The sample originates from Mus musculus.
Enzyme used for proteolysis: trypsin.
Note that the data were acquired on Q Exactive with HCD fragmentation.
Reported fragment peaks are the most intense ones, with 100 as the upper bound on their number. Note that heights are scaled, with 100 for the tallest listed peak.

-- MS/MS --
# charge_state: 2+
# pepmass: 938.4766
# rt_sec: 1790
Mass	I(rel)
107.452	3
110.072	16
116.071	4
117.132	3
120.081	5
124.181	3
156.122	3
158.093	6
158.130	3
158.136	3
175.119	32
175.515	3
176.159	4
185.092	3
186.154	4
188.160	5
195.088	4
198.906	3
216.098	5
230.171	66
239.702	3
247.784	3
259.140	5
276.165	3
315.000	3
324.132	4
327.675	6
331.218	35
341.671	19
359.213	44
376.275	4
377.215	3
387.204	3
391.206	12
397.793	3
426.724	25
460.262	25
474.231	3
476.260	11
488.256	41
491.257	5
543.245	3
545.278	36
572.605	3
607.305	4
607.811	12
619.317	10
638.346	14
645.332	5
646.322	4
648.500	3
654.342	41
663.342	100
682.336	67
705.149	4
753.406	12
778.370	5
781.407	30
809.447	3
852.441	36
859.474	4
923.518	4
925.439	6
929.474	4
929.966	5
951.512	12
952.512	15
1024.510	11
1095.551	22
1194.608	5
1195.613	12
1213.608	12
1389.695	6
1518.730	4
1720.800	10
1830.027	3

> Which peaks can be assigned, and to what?
175.119 → y1+ +R
276.165 → y2+ +T
377.215 → y3+ +T
491.257 → y4+ +N
663.342 → y6+ +AT
778.370 → y7+ +D
925.439 → y8+ +F
1024.510 → y9+ +V
1095.551 → y10+ +A
1194.608 → y11+ +V
359.213 → b1+ +(+229.16)-E
488.256 → b2+ +E
545.278 → b3+ +G
682.336 → b4+ +H
781.407 → b5+ +V
852.441 → b6+ +A
951.512 → b7+ +V
476.260 → b7++
1213.608 → b9+ +FD
607.305 → b9++
158.093 → y1-NH3+
259.140 → y2-NH3+
474.231 → y4-NH3+
645.332 → y6-H2O+
646.322 → y6-NH3+
331.218 → a1+
460.262 → a2+
654.342 → a4+
753.406 → a5+
923.518 → a7+
929.474 → p-H2O++
929.966 → p-NH3++
195.088 → internal-GH
216.098 → internal-TN
324.132 → internal-EGH
110.072 → imm. H
120.081 → imm. F
230.171 → tag ion

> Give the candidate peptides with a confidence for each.
1. (+229.16)-EEGHVAVFDATNTTR - confident, 99%